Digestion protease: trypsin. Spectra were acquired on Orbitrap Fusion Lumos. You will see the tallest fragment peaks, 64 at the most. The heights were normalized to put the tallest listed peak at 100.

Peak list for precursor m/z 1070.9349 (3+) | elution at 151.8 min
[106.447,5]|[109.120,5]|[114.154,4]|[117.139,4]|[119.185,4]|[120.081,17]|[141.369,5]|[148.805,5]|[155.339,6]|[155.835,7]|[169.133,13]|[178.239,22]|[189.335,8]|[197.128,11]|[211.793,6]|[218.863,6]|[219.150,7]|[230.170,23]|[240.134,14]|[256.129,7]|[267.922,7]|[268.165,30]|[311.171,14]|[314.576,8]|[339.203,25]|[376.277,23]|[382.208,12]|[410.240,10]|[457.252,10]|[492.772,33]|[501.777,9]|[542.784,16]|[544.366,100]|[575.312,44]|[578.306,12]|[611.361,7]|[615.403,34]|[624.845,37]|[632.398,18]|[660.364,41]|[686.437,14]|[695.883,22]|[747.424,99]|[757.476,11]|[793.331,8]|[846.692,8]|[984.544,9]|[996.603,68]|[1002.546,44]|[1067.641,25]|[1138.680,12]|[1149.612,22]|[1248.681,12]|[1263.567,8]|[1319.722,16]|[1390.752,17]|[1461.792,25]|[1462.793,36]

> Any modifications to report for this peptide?
Yes. To report: a TMT 6/10/11-plex tag on the N-terminus and a TMT 6/10/11-plex tag on K31.

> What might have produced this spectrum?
{"[TMT6plex]-AFLADPSAFVAAAPVAAATTAAPAAAAAPAK[TMT6plex]": "99%"}

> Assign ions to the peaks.
120.08 (immonium F), 169.13 (internal PV-CO), 197.13 (internal PV), 230.17 (cleaved tag), 240.13 (internal AAP), 256.13 (internal PSA), 268.17 (internal APV), 311.17 (internal AAAP), 339.20 (internal AAPV), 376.28 (y1), 382.21 (internal PAAAA), 410.24 (internal PVAAA), 544.37 (y3), 611.36 (y12-H2O 2+), 615.40 (y4), 632.40 (b4), 686.44 (y5), 747.42 (b5), 757.48 (y6), 984.54 (b8-H2O), 996.60 (y9), 1002.55 (b8), 1067.64 (y10), 1138.68 (y11), 1149.61 (b9), 1248.68 (b10), 1319.72 (b11), 1390.75 (b12), 1461.79 (b13), 1462.79 (b13 iso1)

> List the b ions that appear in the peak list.
b4, b5, b8, b9, b10, b11, b12 and b13.

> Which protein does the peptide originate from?
Large ribosomal subunit protein uL10 (RPLP0, A0ABI7ZXW2), residues 205 to 235.